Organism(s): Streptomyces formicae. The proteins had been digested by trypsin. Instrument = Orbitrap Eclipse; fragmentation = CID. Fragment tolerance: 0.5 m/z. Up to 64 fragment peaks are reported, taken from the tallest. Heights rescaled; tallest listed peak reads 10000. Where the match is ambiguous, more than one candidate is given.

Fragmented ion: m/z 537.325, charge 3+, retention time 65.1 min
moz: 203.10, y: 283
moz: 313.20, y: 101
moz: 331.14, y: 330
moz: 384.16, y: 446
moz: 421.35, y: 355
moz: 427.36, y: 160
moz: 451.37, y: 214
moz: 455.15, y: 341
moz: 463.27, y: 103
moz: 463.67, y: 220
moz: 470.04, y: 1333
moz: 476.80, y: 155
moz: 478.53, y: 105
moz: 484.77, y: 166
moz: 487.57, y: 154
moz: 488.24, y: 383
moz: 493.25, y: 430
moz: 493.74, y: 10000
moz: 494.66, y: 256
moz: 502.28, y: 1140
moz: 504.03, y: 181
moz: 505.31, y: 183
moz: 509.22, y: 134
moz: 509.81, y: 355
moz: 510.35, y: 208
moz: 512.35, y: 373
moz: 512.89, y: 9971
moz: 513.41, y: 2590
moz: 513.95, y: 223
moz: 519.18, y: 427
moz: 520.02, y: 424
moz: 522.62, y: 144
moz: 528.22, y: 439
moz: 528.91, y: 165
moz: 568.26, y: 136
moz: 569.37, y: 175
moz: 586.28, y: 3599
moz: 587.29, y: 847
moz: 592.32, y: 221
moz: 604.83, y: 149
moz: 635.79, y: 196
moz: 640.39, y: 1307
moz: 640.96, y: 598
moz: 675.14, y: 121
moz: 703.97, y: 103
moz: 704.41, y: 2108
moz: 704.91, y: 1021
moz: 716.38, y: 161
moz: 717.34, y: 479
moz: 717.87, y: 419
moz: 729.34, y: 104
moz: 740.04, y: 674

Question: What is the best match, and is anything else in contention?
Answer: (tmtpro)-GMVK(tmtpro)PSAQAL 99%

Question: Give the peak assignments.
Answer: 203.10 is y2+ | 331.14 is y3+ | 384.16 is y4-H2O+ | 493.25 is b2+ | 509.81 is y7++ | 512.89 is b4++ | 586.28 is y6+ | 587.29 is y6+ isotope | 592.32 is b3+ | 640.39 is b7++ | 704.41 is b8++ | 740.04 is b9++

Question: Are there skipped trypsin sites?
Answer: Zero.

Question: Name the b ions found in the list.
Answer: b2, b3, b4, b7, b8 and b9.